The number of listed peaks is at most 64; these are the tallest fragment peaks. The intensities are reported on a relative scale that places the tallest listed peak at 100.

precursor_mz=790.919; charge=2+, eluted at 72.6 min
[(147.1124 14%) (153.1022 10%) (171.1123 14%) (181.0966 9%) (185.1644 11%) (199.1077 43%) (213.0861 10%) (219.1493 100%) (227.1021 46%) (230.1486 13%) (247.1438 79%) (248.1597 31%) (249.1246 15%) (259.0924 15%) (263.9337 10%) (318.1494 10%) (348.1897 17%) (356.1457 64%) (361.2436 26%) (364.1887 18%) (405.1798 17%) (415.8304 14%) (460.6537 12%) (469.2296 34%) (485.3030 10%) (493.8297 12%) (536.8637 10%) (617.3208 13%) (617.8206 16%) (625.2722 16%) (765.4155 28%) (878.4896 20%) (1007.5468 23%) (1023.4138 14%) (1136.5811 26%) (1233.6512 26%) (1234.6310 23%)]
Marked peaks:
mz,ion
147.1124,y1+
248.1597,y2+
361.2436,y3+
765.4155,y7+
878.4896,y8+
1007.5468,y9+
1136.5811,y10+
617.3208,y11++
247.1438,b2+
348.1897,b3+
230.1486,y2-H2O+
219.1493,a2+
171.1123,int TP-CO
181.0966,int TP-H2O
199.1077,int TP
227.1021,int PE
249.1246,int FT
259.0924,int EE
318.1494,int SMV
356.1457,int PEE
405.1798,int SSMV
469.2296,int PEEI
617.8206,y11++ iso1
Suggested sequence: VFTPEEISSMVLTK
Certainty: almost certain
Also possible: none
Mods: none
Theoretical neutral mass: 1579.8167 Da
Bond coverage: 9 of 13
Organism: Madurella mycetomatis
Observed mass: 1579.823 Da

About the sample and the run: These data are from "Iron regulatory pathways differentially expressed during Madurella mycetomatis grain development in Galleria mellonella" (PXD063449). Organism: Madurella mycetomatis. Mycelia grown 7 days in iron-deplete medium, ground in liquid nitrogen, SDS lysis, FASP tryptic digest; 250 ng peptides on Dionex RSLCnano with Q Exactive, 2 h 13 min gradient, Top15 DDA; Proteome Discoverer search. Sample conditions: strain: MM55; material: mycelia; treatment: iron limitation; time: 7 days; medium: iron-deplete yeast nitrogen base with glucose and glutamine, pH 6.5; extract: SDS lysate, FASP tryptic digest. Cleavage enzyme: trypsin. Spectra from Q Exactive, fragmentation method HCD.